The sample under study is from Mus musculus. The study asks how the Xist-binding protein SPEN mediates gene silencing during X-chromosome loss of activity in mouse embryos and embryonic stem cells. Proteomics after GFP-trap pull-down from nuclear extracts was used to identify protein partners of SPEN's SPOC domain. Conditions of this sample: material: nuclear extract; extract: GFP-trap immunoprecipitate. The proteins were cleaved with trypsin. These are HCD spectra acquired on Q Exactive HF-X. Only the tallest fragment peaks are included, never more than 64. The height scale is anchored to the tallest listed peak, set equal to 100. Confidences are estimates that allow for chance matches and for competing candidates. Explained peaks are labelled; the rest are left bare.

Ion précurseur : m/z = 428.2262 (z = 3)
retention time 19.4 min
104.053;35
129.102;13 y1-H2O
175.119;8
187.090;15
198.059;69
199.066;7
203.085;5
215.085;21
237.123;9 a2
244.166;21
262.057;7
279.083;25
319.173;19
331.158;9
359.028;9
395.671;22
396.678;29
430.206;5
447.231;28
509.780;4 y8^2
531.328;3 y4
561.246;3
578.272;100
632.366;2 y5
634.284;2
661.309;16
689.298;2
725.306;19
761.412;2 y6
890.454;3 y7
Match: TYKEETLDRK
Match confidence: good
Mass error: +0.2 ppm; Matched intensity: 7%
Further peaks fit a co-eluting peptide: MM(+15.99)MQSGR (2+), giving 175.12 is y1, 279.08 is b2, 319.17 is y3, 447.23 is y4, 578.27 is y5, 725.31 is y6